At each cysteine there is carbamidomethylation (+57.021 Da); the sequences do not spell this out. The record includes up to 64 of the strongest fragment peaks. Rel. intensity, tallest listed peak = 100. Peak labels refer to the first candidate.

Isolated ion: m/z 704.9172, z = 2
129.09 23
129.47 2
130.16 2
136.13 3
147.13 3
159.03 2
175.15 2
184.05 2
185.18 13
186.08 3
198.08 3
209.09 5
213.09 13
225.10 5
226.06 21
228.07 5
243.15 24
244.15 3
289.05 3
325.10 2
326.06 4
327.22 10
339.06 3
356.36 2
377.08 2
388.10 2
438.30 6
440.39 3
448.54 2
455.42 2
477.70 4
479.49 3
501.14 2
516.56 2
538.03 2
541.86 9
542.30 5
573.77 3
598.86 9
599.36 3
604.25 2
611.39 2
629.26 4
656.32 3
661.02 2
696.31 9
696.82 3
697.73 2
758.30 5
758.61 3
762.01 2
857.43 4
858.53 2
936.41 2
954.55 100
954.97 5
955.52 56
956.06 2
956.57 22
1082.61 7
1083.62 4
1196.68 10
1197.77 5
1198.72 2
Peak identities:
- 175.15: y1
- 289.05: y3
- 388.10: y4
- 857.43: y8
- 954.55: y9
- 1082.61: y10
- 541.86: y10²⁺
- 1196.68: y11
- 598.86: y11²⁺
- 213.09: b2
- 327.22: b3
- 455.42: b4
- 611.39: y6-H2O
- 438.30: b4-NH3
- 185.18: a2
- 858.53: y8 13C
- 1083.62: y10 13C
- 1197.77: y11 13C
ID: VLNKPVEIQVGGR
Confidence in the match: 99%
Modifications: none
Precursor error: +0.0 ppm
Explained intensity: 42%
Bond coverage: 7 of 12
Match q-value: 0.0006
Neutral mass: 1407.820 Da
Order taken from the database: V1-L2, V6-Q9

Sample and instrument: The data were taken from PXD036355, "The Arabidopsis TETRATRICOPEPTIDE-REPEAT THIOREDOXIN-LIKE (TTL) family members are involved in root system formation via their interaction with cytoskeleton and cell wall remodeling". The material is from Arabidopsis thaliana. Sample details: material: seedlings (2-week-old); extract: anti-GFP immunoprecipitate. Peptides were generated by digestion with trypsin. For these measurements the instrument was Orbitrap Fusion. Fragment tolerance: 0.5 m/z.